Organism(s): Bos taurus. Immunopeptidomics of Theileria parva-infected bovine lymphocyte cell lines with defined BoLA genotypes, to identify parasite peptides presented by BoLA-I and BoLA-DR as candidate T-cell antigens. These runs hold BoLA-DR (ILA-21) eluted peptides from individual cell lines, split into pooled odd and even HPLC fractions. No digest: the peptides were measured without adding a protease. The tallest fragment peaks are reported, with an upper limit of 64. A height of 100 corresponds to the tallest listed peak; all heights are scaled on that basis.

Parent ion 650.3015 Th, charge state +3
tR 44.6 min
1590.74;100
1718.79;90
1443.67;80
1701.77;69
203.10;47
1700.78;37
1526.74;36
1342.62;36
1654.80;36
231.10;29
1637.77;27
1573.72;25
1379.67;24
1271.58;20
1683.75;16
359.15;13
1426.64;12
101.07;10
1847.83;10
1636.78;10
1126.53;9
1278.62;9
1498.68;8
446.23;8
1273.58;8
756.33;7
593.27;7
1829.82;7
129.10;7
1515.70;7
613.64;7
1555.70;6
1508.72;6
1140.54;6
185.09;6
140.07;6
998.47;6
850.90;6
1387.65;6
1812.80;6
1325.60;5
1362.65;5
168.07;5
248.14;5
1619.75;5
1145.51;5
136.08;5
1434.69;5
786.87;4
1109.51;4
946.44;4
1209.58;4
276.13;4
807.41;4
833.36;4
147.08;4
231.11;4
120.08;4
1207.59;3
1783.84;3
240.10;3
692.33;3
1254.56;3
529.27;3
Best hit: TEQFTAMRDLYM(ox)KNGQ - firm, 98%
Precursor error: +0.4 ppm
Bond coverage: 11 of 15
Precursor neutral mass: 1947.883 Da
Identified fragments:
y13: 1590.74
y14: 1718.79
y12: 1443.67
y14-17: 1701.77
a2: 203.10
y14-18: 1700.78
y13-64: 1526.74
y11: 1342.62
y14-64: 1654.80
b2: 231.10
y13-17: 1573.72
y12-64: 1379.67
y10: 1271.58
b3: 359.15
y12-17: 1426.64
immonium Q: 101.07
y15: 1847.83
y11-64: 1278.62
y4: 446.23
y6: 756.33
y5: 593.27
y15-18: 1829.82
y9: 1140.54
y14-18(2+): 850.90
y11-17: 1325.60
internal QF-28: 248.14
immonium Y: 136.08
y13-18(2+): 786.87
internal QF: 276.13
y1: 147.08
immonium F: 120.08
y10-64: 1207.59
y15-64: 1783.84
y6-64: 692.33
y10-17: 1254.56
y5-64: 529.27